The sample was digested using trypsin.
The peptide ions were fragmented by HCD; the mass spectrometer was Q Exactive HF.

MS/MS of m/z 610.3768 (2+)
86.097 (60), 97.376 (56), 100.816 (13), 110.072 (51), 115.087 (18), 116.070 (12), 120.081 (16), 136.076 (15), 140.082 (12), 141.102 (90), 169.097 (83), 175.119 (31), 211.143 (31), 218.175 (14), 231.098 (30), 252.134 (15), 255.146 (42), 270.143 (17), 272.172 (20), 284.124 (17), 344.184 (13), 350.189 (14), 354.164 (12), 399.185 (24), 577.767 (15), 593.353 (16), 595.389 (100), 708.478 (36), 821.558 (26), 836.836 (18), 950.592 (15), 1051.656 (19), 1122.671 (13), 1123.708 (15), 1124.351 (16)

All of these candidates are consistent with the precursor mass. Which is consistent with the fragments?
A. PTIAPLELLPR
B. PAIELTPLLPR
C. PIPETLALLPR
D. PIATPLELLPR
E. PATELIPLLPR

E

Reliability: 99%
Fragment annotation: immonium L/I at 86.097 | a2 at 141.102 | b2 at 169.097 | y1 at 175.119 | internal-IP at 211.143 | internal-TE at 231.098 | b3-H2O at 252.134 | y2-NH3 at 255.146 | b3 at 270.143 | y2 at 272.172 | b4 at 399.185 | y5 at 595.389 | y6 at 708.478 | y7 at 821.558 | y8 at 950.592 | y9 at 1051.656 | y10 at 1122.671